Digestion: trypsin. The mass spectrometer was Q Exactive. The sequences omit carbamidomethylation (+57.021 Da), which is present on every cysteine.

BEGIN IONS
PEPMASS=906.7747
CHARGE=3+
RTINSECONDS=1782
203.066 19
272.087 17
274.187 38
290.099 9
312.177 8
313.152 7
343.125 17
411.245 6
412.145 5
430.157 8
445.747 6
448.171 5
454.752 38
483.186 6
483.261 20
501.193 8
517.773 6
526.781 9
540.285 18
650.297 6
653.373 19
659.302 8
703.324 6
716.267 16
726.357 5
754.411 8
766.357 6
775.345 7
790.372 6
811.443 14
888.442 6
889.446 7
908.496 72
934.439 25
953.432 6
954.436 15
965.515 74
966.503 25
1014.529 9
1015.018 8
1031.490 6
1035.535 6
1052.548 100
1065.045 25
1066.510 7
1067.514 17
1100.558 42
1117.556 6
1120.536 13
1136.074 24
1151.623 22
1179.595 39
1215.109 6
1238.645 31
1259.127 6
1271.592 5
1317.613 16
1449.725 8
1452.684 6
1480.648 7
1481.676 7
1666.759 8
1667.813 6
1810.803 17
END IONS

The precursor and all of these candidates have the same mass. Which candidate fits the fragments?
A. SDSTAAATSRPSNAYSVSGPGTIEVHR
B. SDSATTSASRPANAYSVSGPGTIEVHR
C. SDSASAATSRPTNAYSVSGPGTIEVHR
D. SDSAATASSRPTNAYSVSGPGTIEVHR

Best fit: C

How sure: 0.99
Peak assignments:
| m/z | ion |
|---|---|
| 203.066 | b2 |
| 272.087 | b3-18 |
| 290.099 | b3 |
| 312.177 | y2 |
| 313.152 | internal PTN |
| 343.125 | b4-18 |
| 411.245 | y3 |
| 430.157 | b5-18 |
| 445.747 | y8-18^2 |
| 448.171 | b5 |
| 454.752 | y8^2 |
| 483.261 | y9^2 |
| 501.193 | b6-18 |
| 517.773 | y10-18^2 |
| 526.781 | y10^2 |
| 540.285 | y4 |
| 650.297 | b14-18^2 |
| 653.373 | y5 |
| 659.302 | b14^2 |
| 754.411 | y6 |
| 775.345 | b16-18^2 |
| 811.443 | y7 |
| 908.496 | y8 |
| 934.439 | b10 |
| 954.436 | b20^2 |
| 965.515 | y9 |
| 1014.529 | y19^2 |
| 1031.490 | b11 |
| 1035.535 | y10-17 |
| 1052.548 | y10 |
| 1065.045 | y20^2 |
| 1100.558 | y21^2 |
| 1136.074 | y22^2 |
| 1151.623 | y11 |
| 1179.595 | y23^2 |
| 1215.109 | y24^2 |
| 1238.645 | y12 |
| 1317.613 | b14 |
| 1480.648 | b15 |
| 1666.759 | b17 |
| 1810.803 | b19 |